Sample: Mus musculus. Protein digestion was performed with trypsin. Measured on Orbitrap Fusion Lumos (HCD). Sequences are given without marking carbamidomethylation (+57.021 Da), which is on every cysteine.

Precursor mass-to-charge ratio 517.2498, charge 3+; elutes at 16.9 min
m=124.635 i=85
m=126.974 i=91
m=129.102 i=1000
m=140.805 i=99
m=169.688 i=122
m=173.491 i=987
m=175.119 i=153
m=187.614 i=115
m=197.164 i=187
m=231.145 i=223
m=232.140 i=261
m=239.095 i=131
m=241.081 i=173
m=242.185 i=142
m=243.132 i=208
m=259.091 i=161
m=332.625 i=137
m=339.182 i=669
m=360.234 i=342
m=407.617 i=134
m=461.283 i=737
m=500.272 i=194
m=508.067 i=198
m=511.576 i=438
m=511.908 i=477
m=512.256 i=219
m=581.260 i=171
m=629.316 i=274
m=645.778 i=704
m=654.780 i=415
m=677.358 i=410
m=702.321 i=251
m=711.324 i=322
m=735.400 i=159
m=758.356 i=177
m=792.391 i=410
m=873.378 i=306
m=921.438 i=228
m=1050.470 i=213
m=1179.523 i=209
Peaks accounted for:
175.12  y(1) +R
232.14  y(2) +G
360.23  y(3) +K
461.28  y(4) +T
231.15  y(4)^2
677.36  y(6) +SE
339.18  y(6)^2
792.39  y(7) +D
1050.47  y(9) +EE
1179.52  y(10) +E
654.78  y(11)^2 +E
711.32  y(12)^2 +L
242.19  b(2) +KL
500.27  b(4) +EE
629.32  b(5) +E
758.36  b(6) +E
873.38  b(7) +D
581.26  y(10)-H2O^2
645.78  y(11)-H2O^2
702.32  y(12)-H2O^2
511.58  prec-NH3^3
241.08  int(EE-H2O)
243.13  int(LE)
259.09  int(EE)
511.91  prec-NH3^3 13C
Candidate sequences:
#1 KLEEEEDSETKGR (prob. 99%)
Modified residues: none; Calculated monoisotopic mass: 1548.7267 Da; Precursor mass error: +0.5 ppm; Backbone bonds with an ion: 11 of 12; Protein match: Vacuolar protein sorting-associated protein 33B (Vps33b, P59016); Observed mass: 1548.728 Da; Stretches of unproven order: S8-E9